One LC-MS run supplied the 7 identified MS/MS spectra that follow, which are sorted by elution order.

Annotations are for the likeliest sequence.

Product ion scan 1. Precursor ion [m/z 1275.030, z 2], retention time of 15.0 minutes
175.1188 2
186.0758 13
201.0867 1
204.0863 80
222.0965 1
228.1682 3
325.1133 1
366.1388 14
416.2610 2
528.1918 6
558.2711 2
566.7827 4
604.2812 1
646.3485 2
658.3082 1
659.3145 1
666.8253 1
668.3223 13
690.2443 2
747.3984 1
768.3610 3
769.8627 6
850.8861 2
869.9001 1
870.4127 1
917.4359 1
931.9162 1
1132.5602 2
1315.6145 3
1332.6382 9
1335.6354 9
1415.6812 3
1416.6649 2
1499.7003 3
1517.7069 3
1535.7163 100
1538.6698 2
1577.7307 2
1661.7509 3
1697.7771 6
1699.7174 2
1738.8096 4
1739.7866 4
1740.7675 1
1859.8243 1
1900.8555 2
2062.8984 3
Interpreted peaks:
- y1 +R, 175.1188
- y3 +QI, 416.2610
- y5 +TE, 646.3485
- y6 +T, 747.3984
- y10, 1132.5602
- y10^2, 566.7827
- b2 +AE, 201.0867
- y10-NH3^2, 558.2711
- oxonium HexNAc-H2O, 186.0758
- oxonium HexNAc, 204.0863
- oxonium HexHexNAc, 366.1388
- oxonium Hex2HexNAc, 528.1918
- Y0^2, 666.8253
- Y1^2, 768.3610
- Y2^2, 869.9001
- Y0, 1332.6382
- Y1, 1535.7163
- Y2, 1738.8096
- Y3, 1900.8555
- Y4, 2062.8984
Rank 1: AEPSSN[Glycan:HexNAc2Hex5]TTEQIR (probable)

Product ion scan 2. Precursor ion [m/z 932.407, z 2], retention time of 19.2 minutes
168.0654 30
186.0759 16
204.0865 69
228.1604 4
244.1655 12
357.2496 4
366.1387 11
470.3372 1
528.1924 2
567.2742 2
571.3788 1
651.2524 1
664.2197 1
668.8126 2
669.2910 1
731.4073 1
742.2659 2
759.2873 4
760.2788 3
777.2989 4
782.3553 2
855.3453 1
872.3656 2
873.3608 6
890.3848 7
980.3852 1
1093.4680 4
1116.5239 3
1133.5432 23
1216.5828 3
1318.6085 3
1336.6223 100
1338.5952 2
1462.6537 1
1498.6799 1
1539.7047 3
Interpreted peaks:
- y2 +PK, 244.1655
- y3 +L, 357.2496
- y4 +I, 470.3372
- y5 +T, 571.3788
- y6 +C[Carbamidomethyl], 731.4073
- b6, 664.2197
- b7 +I, 777.2989
- b8 +L, 890.3848
- b7-H2O, 759.2873
- b7-NH3, 760.2788
- b8-H2O, 872.3656
- b8-NH3, 873.3608
- oxonium HexNAc-2H2O, 168.0654
- oxonium HexNAc-H2O, 186.0759
- oxonium HexNAc, 204.0865
- oxonium HexHexNAc, 366.1387
- oxonium Hex2HexNAc, 528.1924
- Y0^2, 567.2742
- Y1^2, 668.8126
- Y0, 1133.5432
- Y1, 1336.6223
- Y2, 1539.7047
Rank 1: AGC[Carbamidomethyl]N[Glycan:HexNAc2Hex2]C[Carbamidomethyl]TILPK (probable)

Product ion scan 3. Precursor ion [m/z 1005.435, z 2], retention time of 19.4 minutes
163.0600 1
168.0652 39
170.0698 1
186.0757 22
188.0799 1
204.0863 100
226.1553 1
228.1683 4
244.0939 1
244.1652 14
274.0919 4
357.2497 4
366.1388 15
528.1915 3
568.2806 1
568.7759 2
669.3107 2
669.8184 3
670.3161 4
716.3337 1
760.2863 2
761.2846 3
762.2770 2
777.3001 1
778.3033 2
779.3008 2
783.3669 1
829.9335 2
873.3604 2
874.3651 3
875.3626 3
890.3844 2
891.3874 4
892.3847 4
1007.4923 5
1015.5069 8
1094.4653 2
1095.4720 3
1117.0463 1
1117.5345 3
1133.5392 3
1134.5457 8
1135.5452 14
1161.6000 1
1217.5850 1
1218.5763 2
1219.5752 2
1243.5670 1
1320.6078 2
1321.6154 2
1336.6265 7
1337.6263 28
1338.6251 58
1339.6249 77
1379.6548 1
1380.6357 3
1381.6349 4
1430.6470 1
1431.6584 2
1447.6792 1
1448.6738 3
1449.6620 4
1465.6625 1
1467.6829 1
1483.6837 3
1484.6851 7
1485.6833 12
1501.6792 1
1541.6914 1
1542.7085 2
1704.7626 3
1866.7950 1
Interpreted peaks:
- y2 +PK, 244.1652
- y3 +L, 357.2497
- b7, 777.3001
- b8 +L, 890.3844
- y2-H2O, 226.1553
- b7-NH3, 760.2863
- b8-NH3, 873.3604
- oxonium HexNAc-2H2O, 168.0652
- oxonium HexNAc-H2O, 186.0757
- oxonium HexNAc, 204.0863
- oxonium HexHexNAc, 366.1388
- oxonium Hex2HexNAc, 528.1915
- Y0, 1133.5392
- Y1, 1336.6265
Rank 1: AGC[Carbamidomethyl]NC[Carbamidomethyl]TILPK with an N-glycan of about 876 Da, composition not settled (probable)

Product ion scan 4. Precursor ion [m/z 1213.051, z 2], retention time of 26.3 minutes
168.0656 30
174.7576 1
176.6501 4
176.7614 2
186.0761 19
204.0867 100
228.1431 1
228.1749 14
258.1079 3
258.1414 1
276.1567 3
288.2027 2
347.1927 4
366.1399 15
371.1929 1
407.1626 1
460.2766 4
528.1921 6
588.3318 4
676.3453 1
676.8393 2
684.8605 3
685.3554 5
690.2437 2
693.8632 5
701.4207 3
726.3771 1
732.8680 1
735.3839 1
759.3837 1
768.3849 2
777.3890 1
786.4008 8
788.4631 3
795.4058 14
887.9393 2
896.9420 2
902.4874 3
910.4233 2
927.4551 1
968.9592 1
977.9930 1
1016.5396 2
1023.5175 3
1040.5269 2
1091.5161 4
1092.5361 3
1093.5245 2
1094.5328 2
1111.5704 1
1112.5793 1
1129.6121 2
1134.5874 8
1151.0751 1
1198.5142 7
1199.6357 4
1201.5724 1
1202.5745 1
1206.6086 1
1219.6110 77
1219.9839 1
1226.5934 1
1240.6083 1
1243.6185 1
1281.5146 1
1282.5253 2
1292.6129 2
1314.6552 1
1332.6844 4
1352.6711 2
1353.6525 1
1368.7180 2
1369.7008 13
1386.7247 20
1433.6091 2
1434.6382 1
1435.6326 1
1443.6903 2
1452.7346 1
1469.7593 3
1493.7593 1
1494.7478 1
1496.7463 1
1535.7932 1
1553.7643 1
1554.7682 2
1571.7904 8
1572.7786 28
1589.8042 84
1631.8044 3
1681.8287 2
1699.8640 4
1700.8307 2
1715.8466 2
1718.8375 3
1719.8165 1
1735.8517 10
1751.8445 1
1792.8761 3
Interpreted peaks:
- y2 +EK, 276.1567
- y3 +A, 347.1927
- y4 +L, 460.2766
- y5 +Q, 588.3318
- y6 +L, 701.4207
- y7 +S, 788.4631
- y8 +N, 902.4874
- y9 +N, 1016.5396
- y10 +L, 1129.6121
- b2 +QE, 258.1079
- b3 +L, 371.1929
- b8, 927.4551
- b9 +L, 1040.5269
- b10 +A, 1111.5704
- b11 +E, 1240.6083
- y2-H2O, 258.1414
- y10-NH3, 1112.5793
- b8-NH3, 910.4233
- b9-NH3, 1023.5175
- b10-NH3, 1094.5328
- oxonium HexNAc-2H2O, 168.0656
- oxonium HexNAc-H2O, 186.0761
- oxonium HexNAc, 204.0867
- oxonium HexHexNAc, 366.1399
- oxonium Hex2HexNAc, 528.1921
- Y0^2, 693.8632
- Y1^2, 795.4058
- Y2^2, 896.9420
- Y0, 1386.7247
- Y1, 1589.8042
- Y1+Fuc, 1735.8517
- Y2, 1792.8761
Rank 1: QELN[Glycan:HexNAc2Hex3Fuc1]NSLQLAEK (probable)

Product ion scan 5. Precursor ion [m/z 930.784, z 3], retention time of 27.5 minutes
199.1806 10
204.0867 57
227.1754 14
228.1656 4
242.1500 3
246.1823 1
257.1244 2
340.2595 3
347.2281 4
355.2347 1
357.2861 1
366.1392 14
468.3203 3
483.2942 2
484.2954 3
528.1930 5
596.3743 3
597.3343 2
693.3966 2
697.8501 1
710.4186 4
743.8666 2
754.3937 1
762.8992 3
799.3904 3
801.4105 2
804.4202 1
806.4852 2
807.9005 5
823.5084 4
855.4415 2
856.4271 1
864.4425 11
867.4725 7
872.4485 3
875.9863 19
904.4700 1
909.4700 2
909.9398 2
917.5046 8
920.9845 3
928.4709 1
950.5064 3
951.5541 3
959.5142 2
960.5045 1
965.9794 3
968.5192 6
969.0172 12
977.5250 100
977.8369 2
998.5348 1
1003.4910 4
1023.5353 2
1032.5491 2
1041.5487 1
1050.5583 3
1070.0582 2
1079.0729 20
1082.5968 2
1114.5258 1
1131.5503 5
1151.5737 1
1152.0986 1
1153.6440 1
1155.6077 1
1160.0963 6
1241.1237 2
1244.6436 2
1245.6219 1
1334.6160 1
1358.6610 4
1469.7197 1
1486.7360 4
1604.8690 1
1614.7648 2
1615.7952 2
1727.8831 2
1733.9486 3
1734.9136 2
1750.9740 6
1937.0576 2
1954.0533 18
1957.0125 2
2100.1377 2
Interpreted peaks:
- y2 +VK, 246.1823
- y3 +T, 347.2281
- y4 +H, 484.2954
- y8, 928.4709
- y9 +I, 1041.5487
- y10 +N, 1155.6077
- y13^2 +LQQ, 762.8992
- b2 +IL, 227.1754
- b3 +L, 340.2595
- b4 +Q, 468.3203
- b5 +Q, 596.3743
- b6 +N, 710.4186
- b7 +I, 823.5084
- b8 +Q, 951.5541
- b9 +M, 1082.5968
- b10 +A, 1153.6440
- b14, 1604.8690
- y9-H2O, 1023.5353
- y12-NH3^2, 697.8501
- y13-NH3^2, 754.3937
- b6-NH3, 693.3966
- b7-NH3, 806.4852
- a2, 199.1806
- oxonium HexNAc, 204.0867
- oxonium HexHexNAc, 366.1392
- oxonium Hex2HexNAc, 528.1930
- Y0^2, 875.9863
- Y1^2, 977.5250
- Y1+Fuc^2, 1050.5583
- Y2^2, 1079.0729
- Y2+Fuc^2, 1152.0986
- Y3^2, 1160.0963
- Y4^2, 1241.1237
- Y0, 1750.9740
- Y1, 1954.0533
- Y1+Fuc, 2100.1377
- int. LQ, 242.1500
- int. QQ, 257.1244
- int. LLQ, 355.2347
- int. LLQQ, 483.2942
Rank 1: ILLQQNIQMAN[Glycan:HexNAc2Hex3Fuc1]HTVK as its M+1 isotope (probable)

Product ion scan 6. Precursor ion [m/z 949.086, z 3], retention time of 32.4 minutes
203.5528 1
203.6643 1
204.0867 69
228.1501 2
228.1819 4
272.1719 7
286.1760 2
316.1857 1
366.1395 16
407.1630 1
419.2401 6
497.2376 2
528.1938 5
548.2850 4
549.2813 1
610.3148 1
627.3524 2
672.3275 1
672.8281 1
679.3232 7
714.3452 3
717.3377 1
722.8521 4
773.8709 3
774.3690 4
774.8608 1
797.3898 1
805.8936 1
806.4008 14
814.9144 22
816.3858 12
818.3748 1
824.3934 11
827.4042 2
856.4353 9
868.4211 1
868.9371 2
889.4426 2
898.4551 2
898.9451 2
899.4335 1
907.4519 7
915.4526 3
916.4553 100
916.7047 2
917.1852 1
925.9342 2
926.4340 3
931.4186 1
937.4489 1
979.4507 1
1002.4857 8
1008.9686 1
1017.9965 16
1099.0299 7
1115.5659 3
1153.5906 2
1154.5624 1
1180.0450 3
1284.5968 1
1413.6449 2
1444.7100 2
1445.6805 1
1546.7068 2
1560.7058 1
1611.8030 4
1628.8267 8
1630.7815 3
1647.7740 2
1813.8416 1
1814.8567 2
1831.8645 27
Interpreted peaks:
- y2 +PR, 272.1719
- y3 +F, 419.2401
- y4 +E, 548.2850
- y5 +M, 679.3232
- y6 +H, 816.3858
- y7 +V, 915.4526
- y8 +S, 1002.4857
- y9 +L, 1115.5659
- y12^2 +GGN, 672.3275
- y13 +T, 1444.7100
- y13^2, 722.8521
- b3 +AIT, 286.1760
- b7, 627.3524
- y9-H2O^2, 549.2813
- y13-NH3^2, 714.3452
- b6-NH3, 497.2376
- b7-NH3, 610.3148
- oxonium HexNAc, 204.0867
- oxonium HexHexNAc, 366.1395
- oxonium Hex2HexNAc, 528.1938
- Y0^2, 814.9144
- Y1^2, 916.4553
- Y2^2, 1017.9965
- Y3^2, 1099.0299
- Y4^2, 1180.0450
- Y0, 1628.8267
- y12^2 isotope, 672.8281
Rank 1: AITGGN[Glycan:HexNAc2Hex5]LSVHMEFPR (probable)

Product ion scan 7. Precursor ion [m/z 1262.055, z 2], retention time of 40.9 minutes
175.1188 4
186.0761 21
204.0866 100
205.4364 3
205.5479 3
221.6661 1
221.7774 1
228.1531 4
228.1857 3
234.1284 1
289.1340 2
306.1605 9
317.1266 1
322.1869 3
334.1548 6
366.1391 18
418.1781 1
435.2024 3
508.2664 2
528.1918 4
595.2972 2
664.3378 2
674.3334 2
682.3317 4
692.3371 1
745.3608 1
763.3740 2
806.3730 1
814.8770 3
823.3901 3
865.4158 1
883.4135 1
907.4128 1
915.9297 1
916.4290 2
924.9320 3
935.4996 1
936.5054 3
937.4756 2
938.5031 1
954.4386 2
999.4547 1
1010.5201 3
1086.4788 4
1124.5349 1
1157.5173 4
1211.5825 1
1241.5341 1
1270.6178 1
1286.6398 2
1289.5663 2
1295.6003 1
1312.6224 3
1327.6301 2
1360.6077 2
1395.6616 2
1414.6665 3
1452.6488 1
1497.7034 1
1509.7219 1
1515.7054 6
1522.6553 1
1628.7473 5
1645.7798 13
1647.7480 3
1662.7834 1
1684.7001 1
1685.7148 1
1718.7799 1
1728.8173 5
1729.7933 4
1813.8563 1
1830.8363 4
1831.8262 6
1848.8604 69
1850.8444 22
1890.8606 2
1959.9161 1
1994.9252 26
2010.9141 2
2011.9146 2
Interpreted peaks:
- y1 +R, 175.1188
- y2 +F, 322.1869
- y3 +W, 508.2664
- y4 +S, 595.2972
- y5 +S, 682.3317
- y7 +SN, 883.4135
- y8 +A, 954.4386
- y10 +GL, 1124.5349
- y11 +S, 1211.5825
- y12 +T, 1312.6224
- b2 +WF, 334.1548
- b3 +T, 435.2024
- b6 +SGL, 692.3371
- b7 +A, 763.3740
- y12-NH3, 1295.6003
- b6-H2O, 674.3334
- b7-H2O, 745.3608
- a2, 306.1605
- oxonium HexNAc-H2O, 186.0761
- oxonium HexNAc, 204.0866
- oxonium HexHexNAc, 366.1391
- oxonium Hex2HexNAc, 528.1918
- Y0^2, 823.3901
- Y1^2, 924.9320
- Y0, 1645.7798
- Y1, 1848.8604
- Y1+Fuc, 1994.9252
Rank 1: WFTSGLASN[Glycan:HexNAc2Hex2Fuc1]SSWFR as its M+1 isotope (probable)

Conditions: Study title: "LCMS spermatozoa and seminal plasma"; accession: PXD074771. The sample is from Equus caballus. Paired proteomic comparison of seminal plasma and spermatozoa fractions obtained from the same ejaculates of adult stallions. The aim is to compare abundance-based functional specialization between the two semen compartments. Sample conditions: material: seminal plasma. Digestion of the proteins employed trypsin. Instrument and fragmentation method: Q Exactive HF, HCD.